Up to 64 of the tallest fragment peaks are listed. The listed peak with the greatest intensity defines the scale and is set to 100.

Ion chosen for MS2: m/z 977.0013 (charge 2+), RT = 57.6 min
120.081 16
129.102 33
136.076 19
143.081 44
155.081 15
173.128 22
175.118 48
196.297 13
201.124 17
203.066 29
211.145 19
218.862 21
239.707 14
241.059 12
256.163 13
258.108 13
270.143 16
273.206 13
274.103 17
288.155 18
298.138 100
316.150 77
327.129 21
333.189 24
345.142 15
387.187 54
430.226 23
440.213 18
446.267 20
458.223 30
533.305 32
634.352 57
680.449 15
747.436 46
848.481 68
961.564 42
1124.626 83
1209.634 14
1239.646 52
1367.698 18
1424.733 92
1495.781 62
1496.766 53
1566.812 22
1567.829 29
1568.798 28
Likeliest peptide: DSIAAAGQDYLTITSLSAR
Posterior probability: 0.99
Molecular formula: C83H137N23O31
Monoisotopic mass: 1951.9851 Da
Mass error: +1.5 ppm
Backbone bonds with an ion: 16 of 18
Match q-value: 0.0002
Residues whose order the peaks leave open: D1-S2, S17-A18
Fragment ions: 136.076 -> imm. Y; 143.081 -> int(AA); 173.128 -> int(SI-CO); 175.118 -> y1; 201.124 -> int(SI); 203.066 -> b2; 256.163 -> int(IAA); 288.155 -> a3; 298.138 -> b3-H2O; 316.150 -> b3; 333.189 -> y3; 387.187 -> b4; 430.226 -> a5; 440.213 -> b5-H2O; 446.267 -> y4; 458.223 -> b5; 533.305 -> y5; 634.352 -> y6; 747.436 -> y7; 848.481 -> y8; 961.564 -> y9; 1124.626 -> y10; 1239.646 -> y11; 1367.698 -> y12; 1424.733 -> y13; 1495.781 -> y14; 1566.812 -> y15; 1567.829 -> y15 M+1

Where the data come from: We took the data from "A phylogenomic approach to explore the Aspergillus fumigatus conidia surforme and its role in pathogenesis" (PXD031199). Recorded for this sample: material: conidial surface peptides (trypsin shaving); medium: potato dextrose agar. The digesting enzyme was trypsin. The spectra were recorded on Q Exactive HF.